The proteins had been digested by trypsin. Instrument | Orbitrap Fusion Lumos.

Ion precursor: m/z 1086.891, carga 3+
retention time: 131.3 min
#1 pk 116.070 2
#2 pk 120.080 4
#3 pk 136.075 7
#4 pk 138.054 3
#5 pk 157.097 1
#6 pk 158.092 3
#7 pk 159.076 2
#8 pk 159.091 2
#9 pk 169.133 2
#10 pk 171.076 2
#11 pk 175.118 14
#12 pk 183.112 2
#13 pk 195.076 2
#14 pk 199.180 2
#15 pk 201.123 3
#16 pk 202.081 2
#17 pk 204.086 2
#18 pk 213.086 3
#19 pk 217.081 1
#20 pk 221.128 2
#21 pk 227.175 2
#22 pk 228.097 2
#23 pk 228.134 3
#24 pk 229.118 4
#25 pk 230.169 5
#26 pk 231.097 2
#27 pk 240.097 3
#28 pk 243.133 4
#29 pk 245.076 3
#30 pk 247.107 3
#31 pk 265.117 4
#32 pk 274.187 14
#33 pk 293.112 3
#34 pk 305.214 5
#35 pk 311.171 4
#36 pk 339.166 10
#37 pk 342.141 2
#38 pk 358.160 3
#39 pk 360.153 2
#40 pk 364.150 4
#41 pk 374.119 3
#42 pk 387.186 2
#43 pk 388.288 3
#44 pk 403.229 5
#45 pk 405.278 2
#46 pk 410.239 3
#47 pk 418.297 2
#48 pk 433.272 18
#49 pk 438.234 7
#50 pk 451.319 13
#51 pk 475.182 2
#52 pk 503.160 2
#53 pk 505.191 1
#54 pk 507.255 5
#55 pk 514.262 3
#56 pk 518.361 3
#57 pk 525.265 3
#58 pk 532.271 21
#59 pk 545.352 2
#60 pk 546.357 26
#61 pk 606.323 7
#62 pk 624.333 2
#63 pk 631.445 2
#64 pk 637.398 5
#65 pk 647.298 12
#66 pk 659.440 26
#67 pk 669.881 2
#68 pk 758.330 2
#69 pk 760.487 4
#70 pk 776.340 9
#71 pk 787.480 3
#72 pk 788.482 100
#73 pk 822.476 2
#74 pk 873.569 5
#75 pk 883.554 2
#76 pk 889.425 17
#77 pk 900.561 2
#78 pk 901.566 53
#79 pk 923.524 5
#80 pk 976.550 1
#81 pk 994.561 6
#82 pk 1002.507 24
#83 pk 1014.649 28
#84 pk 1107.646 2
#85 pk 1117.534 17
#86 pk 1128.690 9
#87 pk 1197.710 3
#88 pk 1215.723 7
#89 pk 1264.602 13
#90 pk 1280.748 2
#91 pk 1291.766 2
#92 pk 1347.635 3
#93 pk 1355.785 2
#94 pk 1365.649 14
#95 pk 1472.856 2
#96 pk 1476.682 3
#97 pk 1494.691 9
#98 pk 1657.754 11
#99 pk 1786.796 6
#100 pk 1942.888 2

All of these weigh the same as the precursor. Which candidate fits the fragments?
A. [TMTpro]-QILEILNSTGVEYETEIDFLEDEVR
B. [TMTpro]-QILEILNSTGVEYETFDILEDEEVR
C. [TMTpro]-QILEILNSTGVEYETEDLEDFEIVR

(B)

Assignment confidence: near certain
Ions assigned: b4 (788.48) | b5 (901.57) | b6 (1014.65) | b3 (659.44) | b2 (546.36) | y8 (1002.51) | y4 (532.27) | b1 (433.27) | y7 (889.43) | y9 (1117.53) | y2 (274.19) | y11 (1365.65) | y1 (175.12) | y10 (1264.60) | y5 (647.30) | y13 (1657.75) | y12 (1494.69) | y6 (776.34) | b7 (1128.69) | imm(Y) (136.08) | b8 (1215.72) | y14 (1786.80) | y3 (403.23) | a5 (873.57) | intact tag (305.21) | internal VE (229.12) | a4 (760.49) | imm(F) (120.08) | internal LE (243.13) | internal TFD (364.15) | internal EY-CO (265.12) | internal EY (293.11) | internal LN (228.13) | y12-H2O (1476.68) | internal ED (245.08) | internal EDE (374.12) | internal VE-CO (201.12) | a2 (518.36) | internal ET-H2O (213.09) | y4-H2O (514.26) | y1-NH3 (158.09) | internal LED (358.16) | b8-H2O (1197.71) | y11-H2O (1347.64) | internal IL (227.18) | internal IL-CO (199.18) | b11 (1472.86) | internal TG (159.08) | a3 (631.45) | a1 (405.28) | b5-H2O (883.55) | y16 (1942.89) | internal EDEE (503.16) | y6-H2O (758.33) | internal TGVE (387.19) | internal NSTG (360.15) | internal NS (202.08) | internal ET (231.10) | b10-H2O (1355.79) | internal ED-CO (217.08) | internal GV (157.10)